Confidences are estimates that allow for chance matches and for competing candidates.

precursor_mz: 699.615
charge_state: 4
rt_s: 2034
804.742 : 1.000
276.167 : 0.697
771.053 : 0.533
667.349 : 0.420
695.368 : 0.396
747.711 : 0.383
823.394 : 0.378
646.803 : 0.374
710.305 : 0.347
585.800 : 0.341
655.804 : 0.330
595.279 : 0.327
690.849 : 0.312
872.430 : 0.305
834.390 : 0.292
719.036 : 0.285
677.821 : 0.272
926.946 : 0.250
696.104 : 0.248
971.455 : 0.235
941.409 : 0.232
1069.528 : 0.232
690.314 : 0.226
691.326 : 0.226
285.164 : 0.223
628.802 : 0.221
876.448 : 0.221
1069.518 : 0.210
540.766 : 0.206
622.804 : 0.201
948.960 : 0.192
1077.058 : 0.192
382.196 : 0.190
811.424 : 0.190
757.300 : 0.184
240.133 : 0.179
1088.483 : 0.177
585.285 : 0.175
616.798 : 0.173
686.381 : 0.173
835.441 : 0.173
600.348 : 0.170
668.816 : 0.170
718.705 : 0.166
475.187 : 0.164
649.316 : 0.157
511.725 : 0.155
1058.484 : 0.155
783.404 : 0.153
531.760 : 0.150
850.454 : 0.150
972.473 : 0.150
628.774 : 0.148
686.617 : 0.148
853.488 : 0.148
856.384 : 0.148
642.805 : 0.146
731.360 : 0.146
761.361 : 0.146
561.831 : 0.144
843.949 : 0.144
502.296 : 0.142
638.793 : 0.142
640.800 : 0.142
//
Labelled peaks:
y2	276.17
y5	595.28
y6	710.31
y7	823.39
y9 2+	540.77
y14 2+	811.42
y19 2+	1077.06
y21 3+	771.05
y22 3+	804.74
y9-H2O 2+	531.76
b9-H2O	783.40
p-NH3 4+	695.37
Putative peptide: GLNVTASASVHHLVLTDEKLDGFDTR, 90%
Modified residues: none; Calculated monoisotopic mass: 2794.4250 Da; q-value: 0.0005; Stretches of unproven order: G1-V4, A6-S7, A8-H12, L13-D17, E18-K19, G22-D24, T25-R26

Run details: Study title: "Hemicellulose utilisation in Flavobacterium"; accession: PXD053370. Sampled organism(s): Flavobacterium sp. F52. The sample: strain: DSM2064 (UW101); material: whole cells; medium: minimal A medium with xyloglucan. Digestion was done with trypsin. The spectra were recorded on Orbitrap Fusion.